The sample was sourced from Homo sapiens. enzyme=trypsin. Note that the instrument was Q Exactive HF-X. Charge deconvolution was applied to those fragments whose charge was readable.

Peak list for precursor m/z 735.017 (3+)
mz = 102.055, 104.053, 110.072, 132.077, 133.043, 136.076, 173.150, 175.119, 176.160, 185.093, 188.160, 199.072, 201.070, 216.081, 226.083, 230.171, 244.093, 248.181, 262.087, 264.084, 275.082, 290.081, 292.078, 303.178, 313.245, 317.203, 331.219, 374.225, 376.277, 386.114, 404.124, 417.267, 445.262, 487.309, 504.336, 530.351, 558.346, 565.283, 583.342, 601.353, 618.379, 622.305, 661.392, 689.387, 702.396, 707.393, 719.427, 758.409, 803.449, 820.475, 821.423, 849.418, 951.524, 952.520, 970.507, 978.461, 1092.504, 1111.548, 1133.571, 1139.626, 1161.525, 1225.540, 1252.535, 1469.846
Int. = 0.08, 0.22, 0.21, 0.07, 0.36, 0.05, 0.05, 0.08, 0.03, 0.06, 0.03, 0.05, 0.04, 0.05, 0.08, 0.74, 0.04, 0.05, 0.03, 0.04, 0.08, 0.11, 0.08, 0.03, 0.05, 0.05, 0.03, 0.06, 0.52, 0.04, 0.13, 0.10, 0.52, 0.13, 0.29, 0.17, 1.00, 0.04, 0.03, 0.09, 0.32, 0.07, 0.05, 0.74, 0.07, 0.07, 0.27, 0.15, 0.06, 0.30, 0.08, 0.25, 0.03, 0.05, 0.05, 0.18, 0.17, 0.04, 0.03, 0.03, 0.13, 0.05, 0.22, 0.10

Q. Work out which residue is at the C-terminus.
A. K, that is, lysine.

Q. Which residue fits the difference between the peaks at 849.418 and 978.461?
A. They sit 129.043 apart, and that matches glutamate (E) (residue mass 129.043).

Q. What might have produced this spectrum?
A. [TMT6plex]-SGAIMC[Carbamidomethyl]ENC[Carbamidomethyl]MTTNQK[TMT6plex]
Probability correct: 99%

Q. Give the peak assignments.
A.
376.277 → y1+
504.336 → y2+
618.379 → y3+
719.427 → y4+
820.475 → y5+
951.524 → y6+
1111.548 → y7+
317.203 → b1+
374.225 → b2+
445.262 → b3+
558.346 → b4+
689.387 → b5+
849.418 → b6+
978.461 → b7+
1092.504 → b8+
1252.535 → b9+
487.309 → y2-NH3+
601.353 → y3-NH3+
702.396 → y4-NH3+
803.449 → y5-NH3+
417.267 → a3+
530.351 → a4+
661.392 → a5+
821.423 → a6+
226.083 → EN-H2O internal
244.093 → EN internal
262.087 → C[Carbamidomethyl]E-CO internal
264.084 → MC[Carbamidomethyl]-CO internal
275.082 → NC[Carbamidomethyl] internal
290.081 → C[Carbamidomethyl]E internal
292.078 → MC[Carbamidomethyl] internal
386.114 → C[Carbamidomethyl]EN-H2O internal
404.124 → C[Carbamidomethyl]EN internal
102.055 → imm. E
104.053 → imm. M
133.043 → imm. C(cam)
230.171 → intact tag

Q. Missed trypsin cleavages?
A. None present.

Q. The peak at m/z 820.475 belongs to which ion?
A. m/z 820.475 is due to y5+, that is, the last 5 residues (TTNQK), charge 1+.

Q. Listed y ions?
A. y1, y2, y3, y4, y5, y6 and y7.